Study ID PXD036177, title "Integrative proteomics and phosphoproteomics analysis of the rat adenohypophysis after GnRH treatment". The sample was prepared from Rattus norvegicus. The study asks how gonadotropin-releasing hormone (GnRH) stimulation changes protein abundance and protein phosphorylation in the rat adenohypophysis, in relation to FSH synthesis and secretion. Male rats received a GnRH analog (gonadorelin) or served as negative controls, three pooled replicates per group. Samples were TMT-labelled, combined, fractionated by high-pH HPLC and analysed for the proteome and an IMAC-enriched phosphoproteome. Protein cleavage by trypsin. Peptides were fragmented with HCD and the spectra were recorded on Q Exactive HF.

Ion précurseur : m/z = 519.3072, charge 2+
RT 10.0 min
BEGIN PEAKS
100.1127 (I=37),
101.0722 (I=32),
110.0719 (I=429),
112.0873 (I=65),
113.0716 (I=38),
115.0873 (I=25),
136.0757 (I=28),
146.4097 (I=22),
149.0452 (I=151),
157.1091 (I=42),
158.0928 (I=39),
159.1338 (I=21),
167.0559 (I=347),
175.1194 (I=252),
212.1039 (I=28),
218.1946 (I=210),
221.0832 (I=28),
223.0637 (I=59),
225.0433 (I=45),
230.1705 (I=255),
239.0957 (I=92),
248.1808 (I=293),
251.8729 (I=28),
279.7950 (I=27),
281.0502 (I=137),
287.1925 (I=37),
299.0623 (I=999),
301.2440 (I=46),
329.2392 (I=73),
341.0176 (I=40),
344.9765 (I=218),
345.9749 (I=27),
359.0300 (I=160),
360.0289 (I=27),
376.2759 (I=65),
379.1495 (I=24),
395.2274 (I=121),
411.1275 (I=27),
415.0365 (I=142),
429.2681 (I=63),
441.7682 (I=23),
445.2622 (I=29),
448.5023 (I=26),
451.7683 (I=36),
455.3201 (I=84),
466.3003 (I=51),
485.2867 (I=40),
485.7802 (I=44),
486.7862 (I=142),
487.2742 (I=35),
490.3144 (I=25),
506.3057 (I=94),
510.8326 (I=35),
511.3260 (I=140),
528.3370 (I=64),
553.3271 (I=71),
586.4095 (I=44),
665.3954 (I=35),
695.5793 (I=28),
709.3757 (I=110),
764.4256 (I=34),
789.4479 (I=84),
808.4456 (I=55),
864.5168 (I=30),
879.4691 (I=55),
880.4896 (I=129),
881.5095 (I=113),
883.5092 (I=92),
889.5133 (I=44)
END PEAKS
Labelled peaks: 110.0719 -> imm H, 230.1705 -> tag ion, 175.1194 -> y1, 709.3757 -> y6, 329.2392 -> b1, 553.3271 -> b3, 112.0873 -> imm R-NH3, 466.3003 -> b2, 301.2440 -> a1, 157.1091 -> y1-H2O, 485.2867 -> y4, 158.0928 -> y1-NH3, 764.4256 -> b5
Peptide: [+229.1629]-VHSPNVR
Probability correct: 90%
Mods: a TMT 6/10/11-plex tag on the N-terminus | Chemical formula: C42[13C]4H77N14[15N]O12 | Monoisotopic mass: 1036.5981 Da | Error: +1.7 ppm | Intensity explained: 23% | Cleavages seen: 5 of 6 | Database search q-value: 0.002 | Measured neutral mass: 1036.600 Da | Stretches of unproven order: P4-N5